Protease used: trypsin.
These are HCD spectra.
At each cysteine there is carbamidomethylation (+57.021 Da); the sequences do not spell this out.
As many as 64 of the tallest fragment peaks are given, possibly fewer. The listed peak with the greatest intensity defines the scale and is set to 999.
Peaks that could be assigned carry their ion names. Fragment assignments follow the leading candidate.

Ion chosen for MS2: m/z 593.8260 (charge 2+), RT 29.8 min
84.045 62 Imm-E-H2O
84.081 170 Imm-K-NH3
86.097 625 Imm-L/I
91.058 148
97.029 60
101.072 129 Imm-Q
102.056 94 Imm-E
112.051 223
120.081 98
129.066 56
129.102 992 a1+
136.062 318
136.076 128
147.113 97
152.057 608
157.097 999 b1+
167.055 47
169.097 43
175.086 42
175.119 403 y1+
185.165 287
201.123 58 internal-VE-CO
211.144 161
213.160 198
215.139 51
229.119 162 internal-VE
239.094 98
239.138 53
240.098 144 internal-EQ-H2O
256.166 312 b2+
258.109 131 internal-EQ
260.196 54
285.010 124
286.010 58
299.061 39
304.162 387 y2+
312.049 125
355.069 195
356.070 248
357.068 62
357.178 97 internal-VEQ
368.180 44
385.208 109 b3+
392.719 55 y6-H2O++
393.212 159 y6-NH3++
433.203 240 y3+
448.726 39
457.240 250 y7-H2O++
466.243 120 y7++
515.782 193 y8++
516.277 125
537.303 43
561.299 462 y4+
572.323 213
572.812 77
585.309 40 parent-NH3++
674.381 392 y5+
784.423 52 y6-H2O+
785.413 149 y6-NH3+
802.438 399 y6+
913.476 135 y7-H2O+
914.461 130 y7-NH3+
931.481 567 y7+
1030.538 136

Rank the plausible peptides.
* (+43.01)-LVEQLKEER, probability 0.99

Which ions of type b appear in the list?
b1, b2 and b3.